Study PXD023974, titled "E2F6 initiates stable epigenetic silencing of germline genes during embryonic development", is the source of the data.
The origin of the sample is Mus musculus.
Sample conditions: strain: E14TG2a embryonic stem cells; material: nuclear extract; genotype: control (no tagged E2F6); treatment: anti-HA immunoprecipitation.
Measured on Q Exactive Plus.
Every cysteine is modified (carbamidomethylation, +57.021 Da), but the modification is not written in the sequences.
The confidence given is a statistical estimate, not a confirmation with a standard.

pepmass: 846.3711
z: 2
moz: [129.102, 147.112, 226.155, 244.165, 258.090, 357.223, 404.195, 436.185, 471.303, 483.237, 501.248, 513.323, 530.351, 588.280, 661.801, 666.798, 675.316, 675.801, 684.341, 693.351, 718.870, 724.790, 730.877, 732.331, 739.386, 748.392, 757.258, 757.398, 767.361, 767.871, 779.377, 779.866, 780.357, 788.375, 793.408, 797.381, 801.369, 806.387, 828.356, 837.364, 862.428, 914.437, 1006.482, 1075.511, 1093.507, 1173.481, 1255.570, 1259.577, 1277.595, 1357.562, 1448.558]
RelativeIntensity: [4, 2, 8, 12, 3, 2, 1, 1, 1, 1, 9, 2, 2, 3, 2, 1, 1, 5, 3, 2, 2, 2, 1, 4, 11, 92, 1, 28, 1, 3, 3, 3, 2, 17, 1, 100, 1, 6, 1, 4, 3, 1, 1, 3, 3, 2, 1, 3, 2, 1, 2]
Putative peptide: SLRRS[Phospho]LS[Phospho]GSSPCPK (95%)
Modifications: phosphorylation on S5 and phosphorylation on S7
Elemental formula: C62H112N22O27P2S
Precursor mass error: +0.8 ppm
Share of listed intensity explained: 47%
Source protein: Serine/arginine repetitive matrix protein 2 (Srrm2, Q8BTI8)
Residues: 769-782
Observed mass: 1690.728 Da
Residues whose order the peaks leave open: S1-R3, S5-L6
Peak annotations: y1 at 147.11, y2 at 244.17, y3 at 404.20, y4 at 501.25, y5 at 588.28, y6 at 675.32, y7 at 732.33, b3 at 357.22, b4 at 513.32, b6 at 793.41, b12 at 1448.56, b12^2 at 724.79, y1-18 at 129.10, y2-18 at 226.16, y4-18 at 483.24, y9-98 at 914.44, b7-98 at 862.43, b9-98 at 1006.48, b10-98 at 1093.51, b10-18 at 1173.48, b12-98^2 at 675.80, p-98^2 at 797.38, p-18^2 at 837.36, internal-PC at 258.09